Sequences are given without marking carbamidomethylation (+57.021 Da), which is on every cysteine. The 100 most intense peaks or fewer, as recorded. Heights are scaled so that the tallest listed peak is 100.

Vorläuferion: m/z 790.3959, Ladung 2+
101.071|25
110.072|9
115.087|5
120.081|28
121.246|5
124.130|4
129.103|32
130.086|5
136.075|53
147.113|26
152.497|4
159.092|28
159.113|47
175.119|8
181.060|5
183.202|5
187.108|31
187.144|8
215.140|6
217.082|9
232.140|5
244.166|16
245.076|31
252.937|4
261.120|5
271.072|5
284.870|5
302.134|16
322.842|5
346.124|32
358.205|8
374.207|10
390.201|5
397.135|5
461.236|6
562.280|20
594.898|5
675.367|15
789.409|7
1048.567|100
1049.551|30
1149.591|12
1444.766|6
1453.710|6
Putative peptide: SVDETPYLITAGADK - firm, 99%
Formula: C69H110N16O26; Precursor mass error: -0.3 ppm; Backbone bonds with an ion: 8 of 14; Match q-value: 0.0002; Protein's organism: Trypanosoma brucei; Neutral mass: 1578.777 Da
Fragment ions: y10 = 1048.567, imm(Y) = 136.075, a2 = 159.113, y1-H2O = 129.103, int. DET = 346.124, int. DE = 245.076, b2 = 187.108, y1 = 147.113, y6 = 562.280, b3 = 302.134, y7 = 675.367, int. PYL = 374.207, int. DE-CO = 217.082, int. IT-CO = 187.144, int. IT = 215.140, y5 = 461.236, y4 = 390.201, y1-NH3 = 130.086

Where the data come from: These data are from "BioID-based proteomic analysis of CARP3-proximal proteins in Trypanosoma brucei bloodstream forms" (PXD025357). The sample under study is from Trypanosoma brucei. Sample details: material: cells; time: bloodstream form. Peptides were generated by digestion with trypsin. MS instrument: Q Exactive. Note that fragments of known charge are reported as if singly charged.